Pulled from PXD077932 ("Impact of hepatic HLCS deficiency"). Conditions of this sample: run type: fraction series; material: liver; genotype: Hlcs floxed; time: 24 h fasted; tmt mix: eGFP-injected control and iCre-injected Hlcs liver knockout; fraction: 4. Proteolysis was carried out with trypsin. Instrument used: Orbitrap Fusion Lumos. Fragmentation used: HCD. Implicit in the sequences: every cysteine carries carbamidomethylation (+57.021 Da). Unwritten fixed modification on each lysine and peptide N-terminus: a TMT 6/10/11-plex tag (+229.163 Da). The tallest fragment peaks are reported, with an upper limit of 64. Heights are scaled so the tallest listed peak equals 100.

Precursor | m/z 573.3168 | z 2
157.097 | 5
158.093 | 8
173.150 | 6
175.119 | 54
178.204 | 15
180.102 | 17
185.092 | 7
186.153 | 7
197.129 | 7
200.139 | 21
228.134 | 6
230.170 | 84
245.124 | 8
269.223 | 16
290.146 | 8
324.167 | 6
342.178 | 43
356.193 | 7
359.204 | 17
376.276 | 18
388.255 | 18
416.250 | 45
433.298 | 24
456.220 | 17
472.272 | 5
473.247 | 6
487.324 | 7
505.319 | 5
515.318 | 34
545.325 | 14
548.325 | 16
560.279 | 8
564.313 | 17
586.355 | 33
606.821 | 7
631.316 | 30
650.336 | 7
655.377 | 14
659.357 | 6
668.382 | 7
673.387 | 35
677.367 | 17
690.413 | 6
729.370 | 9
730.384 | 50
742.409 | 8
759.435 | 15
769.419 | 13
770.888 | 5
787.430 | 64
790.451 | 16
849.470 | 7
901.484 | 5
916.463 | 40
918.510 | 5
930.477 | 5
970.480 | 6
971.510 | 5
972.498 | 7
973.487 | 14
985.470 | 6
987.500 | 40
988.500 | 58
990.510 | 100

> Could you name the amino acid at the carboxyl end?
Residue: arginine (R).

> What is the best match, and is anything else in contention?
WVASNPSR
Match confidence: 0.99
Could also be: none

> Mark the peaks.
230.170 → whole tag
787.430 → b(5)
175.119 → y(1)
730.384 → y(7)
416.250 → b(1)
342.178 → y(3)-NH3
673.387 → b(4)
515.318 → b(2)
586.355 → b(3)
631.316 → y(6)
388.255 → a(1)
359.204 → y(3)
564.313 → prec-H2O 2+
456.220 → y(4)-NH3
759.435 → a(5)
655.377 → b(4)-H2O
769.419 → b(5)-H2O
158.093 → y(1)-NH3
560.279 → y(5)
245.124 → y(2)-NH3
185.092 → int. PS
487.324 → a(2)
473.247 → y(4)
971.510 → b(7)
157.097 → int. PS-CO